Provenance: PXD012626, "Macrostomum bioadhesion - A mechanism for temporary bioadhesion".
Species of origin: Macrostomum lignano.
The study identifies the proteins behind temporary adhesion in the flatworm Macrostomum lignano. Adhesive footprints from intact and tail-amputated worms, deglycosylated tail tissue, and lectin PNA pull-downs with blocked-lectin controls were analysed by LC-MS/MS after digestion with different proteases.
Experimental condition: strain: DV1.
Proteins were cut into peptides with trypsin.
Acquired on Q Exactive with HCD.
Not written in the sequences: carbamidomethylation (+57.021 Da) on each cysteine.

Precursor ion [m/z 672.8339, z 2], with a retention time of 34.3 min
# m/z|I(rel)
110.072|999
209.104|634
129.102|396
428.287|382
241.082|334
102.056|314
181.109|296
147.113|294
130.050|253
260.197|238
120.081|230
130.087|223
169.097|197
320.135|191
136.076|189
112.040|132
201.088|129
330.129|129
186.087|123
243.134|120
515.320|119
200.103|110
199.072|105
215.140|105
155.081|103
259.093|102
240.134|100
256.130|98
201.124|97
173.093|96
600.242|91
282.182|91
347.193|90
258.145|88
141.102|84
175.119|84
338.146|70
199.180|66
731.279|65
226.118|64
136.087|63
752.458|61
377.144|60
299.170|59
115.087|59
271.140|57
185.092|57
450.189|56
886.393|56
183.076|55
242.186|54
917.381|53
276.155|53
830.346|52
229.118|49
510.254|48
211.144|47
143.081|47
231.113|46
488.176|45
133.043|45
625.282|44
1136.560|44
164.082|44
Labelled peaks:
ion	m/z
imm E	102.056
imm H	110.072
imm F	120.081
y1-H2O	129.102
y1-NH3	130.087
int(PA-CO)	141.102
y1	147.113
int(PA)	169.097
int(AE-CO)	173.093
a2	181.109
int(AE-H2O)	183.076
int(SP)	185.092
int(AE)	201.088
b2	209.104
y2-H2O	242.186
int(SPA)	256.130
y2	260.197
int(PAL)	282.182
b3-H2O	320.135
b3	338.146
y4	428.287
b8-H2O++	450.189
y5	515.320
b5	600.242
b6	731.279
b7	830.346
b8	917.381
y10	1136.560
Top candidate: HAEFDMVSPALK (0.99)
Modified residues: none | Molecular formula: C60H93N15O18S | Calculated monoisotopic mass: 1343.6544 Da | Precursor error: -0.8 ppm | Matched intensity: 63% | Backbone bonds with an ion: 8 of 11 | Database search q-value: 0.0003 | Measured neutral mass: 1343.653 Da